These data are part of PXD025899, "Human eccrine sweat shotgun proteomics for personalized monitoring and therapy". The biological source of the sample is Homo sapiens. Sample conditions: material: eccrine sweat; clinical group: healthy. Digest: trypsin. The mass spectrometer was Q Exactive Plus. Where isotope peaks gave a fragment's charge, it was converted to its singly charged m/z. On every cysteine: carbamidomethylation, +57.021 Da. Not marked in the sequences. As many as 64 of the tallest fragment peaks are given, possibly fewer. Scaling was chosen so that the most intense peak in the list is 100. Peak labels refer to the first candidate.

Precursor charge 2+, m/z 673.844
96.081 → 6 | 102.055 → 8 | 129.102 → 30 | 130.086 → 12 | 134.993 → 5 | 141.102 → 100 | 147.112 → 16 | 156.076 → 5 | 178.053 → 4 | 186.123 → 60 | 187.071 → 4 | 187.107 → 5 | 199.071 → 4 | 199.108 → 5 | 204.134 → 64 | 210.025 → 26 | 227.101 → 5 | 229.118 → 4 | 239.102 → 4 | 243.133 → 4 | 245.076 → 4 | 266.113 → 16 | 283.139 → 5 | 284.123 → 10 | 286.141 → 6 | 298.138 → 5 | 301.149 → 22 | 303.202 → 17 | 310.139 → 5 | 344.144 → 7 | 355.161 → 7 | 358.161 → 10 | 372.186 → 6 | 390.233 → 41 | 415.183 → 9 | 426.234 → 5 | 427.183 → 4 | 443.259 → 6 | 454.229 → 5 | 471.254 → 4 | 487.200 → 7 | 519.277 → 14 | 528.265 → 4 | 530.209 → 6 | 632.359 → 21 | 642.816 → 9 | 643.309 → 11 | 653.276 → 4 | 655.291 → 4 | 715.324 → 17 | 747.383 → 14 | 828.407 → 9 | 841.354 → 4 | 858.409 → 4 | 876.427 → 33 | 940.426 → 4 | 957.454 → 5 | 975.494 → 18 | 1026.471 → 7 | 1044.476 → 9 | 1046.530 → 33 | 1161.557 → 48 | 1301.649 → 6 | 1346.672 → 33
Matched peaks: {"y1 +K": 147.112, "y2 +G": 204.134, "y3 +V": 303.202, "y4 +S": 390.233, "y5 +E": 519.277, "y6 +L": 632.359, "y7 +D": 747.383, "y8 +E": 876.427, "y9 +V": 975.494, "y10 +A": 1046.530, "y11 +D": 1161.557, "b2 +GK": 186.123, "b3 +D": 301.149, "b4 +A": 372.186, "b5 +V": 471.254, "b7 +ED": 715.324, "b7²⁺": 358.161, "b8 +L": 828.407, "b9 +E": 957.454, "b10 +S": 1044.476, "y1-H2O": 129.102, "y1-NH3": 130.086, "y2-NH3": 187.107, "y8-H2O": 858.409, "b3-H2O": 283.139, "b3-NH3": 284.123, "b4-NH3": 355.161, "b5-NH3": 454.229, "b9-NH3": 940.426, "b10-H2O": 1026.471, "a5": 443.259, "prec": 1346.672, "DA internal": 187.071, "VE internal": 229.118, "LE internal": 243.133, "ED internal": 245.076, "DAV internal": 286.141, "VED internal": 344.144, "DAVE internal": 415.183, "EDLE internal": 487.200, "immonium E": 102.055}
Sequence: GKDAVEDLESVGK
Certainty: secure
Runners-up: none
Modifications: none
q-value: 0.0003
From protein: Dermcidin (DCD, P81605)
Specificity: one end was not made by the enzyme